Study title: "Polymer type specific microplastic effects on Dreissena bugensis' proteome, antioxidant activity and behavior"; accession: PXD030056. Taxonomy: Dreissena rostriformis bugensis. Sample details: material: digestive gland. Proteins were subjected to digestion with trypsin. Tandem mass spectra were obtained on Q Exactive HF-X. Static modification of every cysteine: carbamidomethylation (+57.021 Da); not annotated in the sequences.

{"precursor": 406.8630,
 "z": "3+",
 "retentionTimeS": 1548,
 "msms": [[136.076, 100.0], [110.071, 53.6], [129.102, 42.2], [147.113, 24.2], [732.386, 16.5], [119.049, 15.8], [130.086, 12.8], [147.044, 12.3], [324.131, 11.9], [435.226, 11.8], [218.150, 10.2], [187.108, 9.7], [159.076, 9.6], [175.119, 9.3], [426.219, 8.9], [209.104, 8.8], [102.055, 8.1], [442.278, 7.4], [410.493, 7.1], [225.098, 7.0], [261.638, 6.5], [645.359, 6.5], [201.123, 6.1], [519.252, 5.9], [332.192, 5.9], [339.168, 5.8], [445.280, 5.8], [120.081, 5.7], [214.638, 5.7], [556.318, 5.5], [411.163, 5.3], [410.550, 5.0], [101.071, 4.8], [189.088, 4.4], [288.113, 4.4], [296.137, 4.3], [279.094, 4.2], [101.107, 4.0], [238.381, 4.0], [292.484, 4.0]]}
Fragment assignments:
147.113	y1
218.150	y2
332.192	y3
445.280	y4
645.359	y6
732.386	y7
435.226	y8^2+
279.094	b2
129.102	y1-H2O
130.086	y1-NH3
201.123	y2-NH3
426.219	y8-H2O^2+
519.252	y10-H2O^2+
159.076	internal SA
209.104	internal AH
225.098	internal HS
296.137	internal AHS
324.131	internal DAH
411.163	internal DAHS
101.107	imm. K
102.055	imm. E
110.071	imm. H
136.076	imm. Y
Best candidate: YDAHSAELNAK
Reliability: 0.99
Alternatives: none
Calculated mass: 1217.5677 Da | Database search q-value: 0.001 | Protein match: Rootletin-like coiled-coil domain-containing protein (DPMN_119769, A0A9D4GJU7) | Order taken from the database: Y1-D2, A6-E7